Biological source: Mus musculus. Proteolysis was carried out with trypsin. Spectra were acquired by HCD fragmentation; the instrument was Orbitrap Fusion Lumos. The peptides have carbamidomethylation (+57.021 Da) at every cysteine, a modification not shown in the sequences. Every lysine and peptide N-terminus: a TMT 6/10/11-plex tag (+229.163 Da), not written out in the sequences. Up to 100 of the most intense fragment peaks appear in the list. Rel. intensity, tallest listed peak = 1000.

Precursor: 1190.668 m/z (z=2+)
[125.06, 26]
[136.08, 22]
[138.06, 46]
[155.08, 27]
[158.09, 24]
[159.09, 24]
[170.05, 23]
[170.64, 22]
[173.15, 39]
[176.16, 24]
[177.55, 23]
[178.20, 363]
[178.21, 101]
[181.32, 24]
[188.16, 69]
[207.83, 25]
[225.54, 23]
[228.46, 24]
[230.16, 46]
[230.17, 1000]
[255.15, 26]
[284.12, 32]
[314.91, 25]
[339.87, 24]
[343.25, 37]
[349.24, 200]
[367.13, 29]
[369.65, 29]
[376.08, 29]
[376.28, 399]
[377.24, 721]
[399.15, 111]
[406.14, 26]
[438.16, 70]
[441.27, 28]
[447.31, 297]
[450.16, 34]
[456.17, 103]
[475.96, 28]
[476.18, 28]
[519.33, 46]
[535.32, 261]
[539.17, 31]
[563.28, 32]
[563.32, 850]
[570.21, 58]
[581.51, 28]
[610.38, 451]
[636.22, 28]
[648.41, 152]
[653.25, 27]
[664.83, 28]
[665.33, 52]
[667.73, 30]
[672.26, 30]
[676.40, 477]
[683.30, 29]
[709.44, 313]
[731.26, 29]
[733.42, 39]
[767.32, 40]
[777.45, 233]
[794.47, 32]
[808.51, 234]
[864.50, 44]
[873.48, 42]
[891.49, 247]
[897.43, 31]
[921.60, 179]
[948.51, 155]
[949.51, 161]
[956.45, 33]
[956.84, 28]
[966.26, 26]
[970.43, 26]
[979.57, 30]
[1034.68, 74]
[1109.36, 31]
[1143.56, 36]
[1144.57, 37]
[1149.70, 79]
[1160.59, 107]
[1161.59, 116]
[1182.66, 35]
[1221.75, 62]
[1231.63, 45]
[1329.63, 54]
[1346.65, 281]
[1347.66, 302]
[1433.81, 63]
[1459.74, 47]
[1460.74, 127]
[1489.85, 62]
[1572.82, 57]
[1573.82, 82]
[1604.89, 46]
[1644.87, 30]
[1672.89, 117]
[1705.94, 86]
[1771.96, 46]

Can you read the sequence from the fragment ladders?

Given a precursor m/z of 1190.668 and a charge of 2+, the neutral mass equals 2379.321 Da.

y fragments, read from the C-terminus, starting with one water and one proton (19.018):
y1 376.28: +357.26 = K(+229.16)
y2 447.31: +71.03 = A
y3 610.38: +163.07 = Y
y4 709.44: +99.06 = V
y5 808.51: +99.07 = V
y6 921.60: +113.09 = L/I
y7 1034.68: +113.08 = L/I
y8 1149.70: +115.02 = D
y? 1489.85: +340.15 = an unresolved gap
Final y -> MH+: 890.48 = an unresolved gap

The b series is read from the N-terminus and starts from a proton (1.007):
b1 377.24: +376.23 = F with the terminal +229.16
b2 563.32: +186.08 = W
b3 676.40: +113.08 = L/I
b4 777.45: +101.05 = T
b5 891.49: +114.04 = N
b6 948.51: +57.02 = G
b8 1160.59: +212.08 = possibly D + P
b9 1231.63: +71.04 = A
b10 1346.65: +115.02 = D
b11 1459.74: +113.09 = L/I
b12 1572.82: +113.08 = L/I

Result: FWLTNG<gap 212.08>ADLLVVYAK, incomplete where a mass is shown. Read L as L or I.

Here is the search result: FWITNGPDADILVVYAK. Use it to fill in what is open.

The gap of 212.08 is PD, calculated 212.080.
Whole peptide: calculated 2379.324 Da, measured 2379.321.

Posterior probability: 99%
Interpreted peaks: 136.08 [immonium Y]; 155.08 [int GP]; 159.09 [immonium W]; 230.17 [tag ion]; 284.12 [int PDA]; 349.24 [a_1+]; 376.28 [y_1+]; 377.24 [b_1+]; 399.15 [int PDAD]; 441.27 [int DILV]; 447.31 [y_2+]; 535.32 [a_2+]; 563.32 [b_2+]; 610.38 [y_3+]; 648.41 [a_3+]; 676.40 [b_3+]; 709.44 [y_4+]; 777.45 [b_4+]; 808.51 [y_5+]; 873.48 [b_5-H2O+]; 891.49 [b_5+]; 921.60 [y_6+]; 948.51 [b_6+]; 949.51 [b_6+ isotope]; 1034.68 [y_7+]; 1143.56 [b_8-NH3+]; 1144.57 [b_8-NH3+ isotope]; 1149.70 [y_8+]; 1160.59 [b_8+]; 1161.59 [b_8+ isotope]; 1231.63 [b_9+]; 1329.63 [b_10-NH3+]; 1346.65 [b_10+]; 1347.66 [b_10+ isotope]; 1459.74 [b_11+]; 1489.85 [y_12+]; 1572.82 [b_12+]; 1573.82 [b_12+ isotope]